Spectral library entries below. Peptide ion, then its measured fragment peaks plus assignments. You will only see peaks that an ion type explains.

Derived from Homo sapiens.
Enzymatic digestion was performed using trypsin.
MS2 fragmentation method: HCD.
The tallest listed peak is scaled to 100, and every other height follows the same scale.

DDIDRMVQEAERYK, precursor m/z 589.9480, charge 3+
101.071 38 immonium Q
102.055 19 immonium E
104.053 20 immonium M
129.102 33 y1-H2O
130.086 17 y1-NH3
136.075 21 immonium Y
147.113 27 y1
203.066 44 a2
231.061 52 b2
333.682 17 y5++
398.204 13 y6++
453.225 16 y7-H2O++
453.720 27 y7-NH3++
462.230 11 y7++
466.278 13 y3
513.262 27 y12+++
551.606 14 y13+++
584.274 22 parent-NH3+++
595.320 39 y4
615.266 42 b5
646.827 12 y10-NH3++
655.337 29 y10++
666.356 83 y5
703.844 13 y11-H2O++
704.338 48 y11-NH3++
712.850 90 y11++
746.313 71 b6
760.880 26 y12-NH3++
769.391 92 y12++
777.387 12 y6-H2O
795.397 100 y6
817.381 17 a7
826.902 17 y13++
845.381 67 b7
905.443 13 y7-H2O
906.431 31 y7-NH3
973.439 23 b8
Confidence in the match: 99%

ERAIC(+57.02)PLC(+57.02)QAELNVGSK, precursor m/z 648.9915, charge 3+
101.071 10 immonium Q
102.055 9 a1
129.102 23 y1-H2O
130.086 6 y1-NH3
133.043 48 immonium C(cam)
147.112 9 y1
183.149 28 internal PL-CO
211.143 7 internal PL
234.145 7 y2
289.096 18 internal C(+57.02)Q
291.166 28 y3
306.647 6 b5-H2O++
315.654 28 b5++
364.181 31 b6++
371.174 8 internal IC(+57.02)P
390.234 14 y4
420.724 10 b7++
442.278 5 a4
452.261 5 b4-H2O
464.246 8 y9-H2O++
470.271 26 b4
499.230 5 internal PLC(+57.02)Q
500.738 10 b8++
504.277 21 y5
544.755 5 y10-NH3++
600.282 5 b10++
602.309 9 a5
612.289 7 b5-H2O
617.362 30 y6
630.302 100 b5
658.334 8 y12++
727.360 5 b6
746.403 42 y7
812.443 22 a7
817.440 56 y8
840.437 63 b7
927.489 8 y9-H2O
928.472 16 y9-NH3
945.496 29 y9
972.478 6 a8
1000.469 12 b8
1088.506 8 y10-NH3
1105.527 38 y10
Confidence in the match: 99%

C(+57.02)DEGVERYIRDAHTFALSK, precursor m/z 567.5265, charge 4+
102.055 21 immonium E
110.072 32 immonium H
120.081 59 immonium F
129.102 100 y1-H2O
130.086 53 y1-NH3
133.043 52 a1
136.076 22 immonium Y
147.113 66 y1
201.123 15 y4-NH3++
216.134 20 y2-H2O
234.144 46 y2
272.160 11 internal ALS
276.064 26 b2
347.229 12 y3
418.266 21 y4
563.021 30 parent-H2O++++
563.272 73 parent-NH3++++
563.522 48 parent-NH3++++ isotope
565.335 17 y5
621.668 48 y16+++
640.957 16 b16+++
664.681 68 y17+++
666.376 13 y6
688.792 13 b11-NH3++
703.023 70 y18+++
792.843 14 b13-NH3++
793.337 18 b13-NH3++ isotope
801.363 20 b13++
Confidence in the match: 99%